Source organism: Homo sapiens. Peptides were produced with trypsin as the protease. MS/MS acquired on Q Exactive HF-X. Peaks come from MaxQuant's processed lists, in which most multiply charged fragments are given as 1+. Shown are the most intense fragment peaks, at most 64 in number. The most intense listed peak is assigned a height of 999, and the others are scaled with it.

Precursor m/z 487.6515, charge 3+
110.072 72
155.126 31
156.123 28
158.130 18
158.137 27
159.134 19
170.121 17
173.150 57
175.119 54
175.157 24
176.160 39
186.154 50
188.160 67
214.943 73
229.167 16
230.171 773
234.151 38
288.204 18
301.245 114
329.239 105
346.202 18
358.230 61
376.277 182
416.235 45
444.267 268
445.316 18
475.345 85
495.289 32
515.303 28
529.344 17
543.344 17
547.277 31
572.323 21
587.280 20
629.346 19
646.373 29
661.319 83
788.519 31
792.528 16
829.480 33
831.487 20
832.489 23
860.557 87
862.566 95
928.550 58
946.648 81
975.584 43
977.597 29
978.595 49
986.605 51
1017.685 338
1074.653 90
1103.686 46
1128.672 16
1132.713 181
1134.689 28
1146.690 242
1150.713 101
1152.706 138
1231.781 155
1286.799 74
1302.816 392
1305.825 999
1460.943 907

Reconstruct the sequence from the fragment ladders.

Given a precursor m/z of 487.6515 and a charge of 3+, the neutral mass equals 1459.933 Da.

y ladder as read from the C-terminus, with water plus a proton (19.018) as the base:
y1 376.277: +357.259 = K(+229.16)
y2 475.345: +99.068 = V
y? 946.648: +471.303 = a gap, perhaps K(+229.16) + N
y? 1017.685: +71.037 = A
y? 1132.713: +115.028 = D
Beyond the last y ion, up to the whole peptide (MH+): 328.23 = V with the terminal +229.16

The b-ion series, read from the N-terminus, with a start of 1.007 (one proton):
b1 329.239: +328.232 = V with the terminal +229.16
b2 444.267: +115.028 = D
b3 515.303: +71.036 = A
b4 572.323: +57.020 = G
b5 629.346: +57.023 = G
b6 986.605: +357.259 = K(+229.16)
From the last b ion to the whole peptide (MH+, less water): 456.32 = a gap, perhaps K(+229.16) + V

The peptide in the match is [+229.1629]-VDAGGK[+229.1629]VK[+229.1629], at 1459.933 Da by calculation.

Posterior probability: 99%
Identified fragments: y_1+ = 376.28, y_2+ = 475.35, y_4++ = 445.32, y_5+ = 946.65, y_6+ = 1017.69, y_7+ = 1132.71, b_1+ = 329.24, b_2+ = 444.27, b_3+ = 515.30, b_4+ = 572.32, b_5+ = 629.35, b_6+ = 986.61, b_7++ = 543.34, a_1+ = 301.25, p+ = 1460.94, cleaved tag = 230.17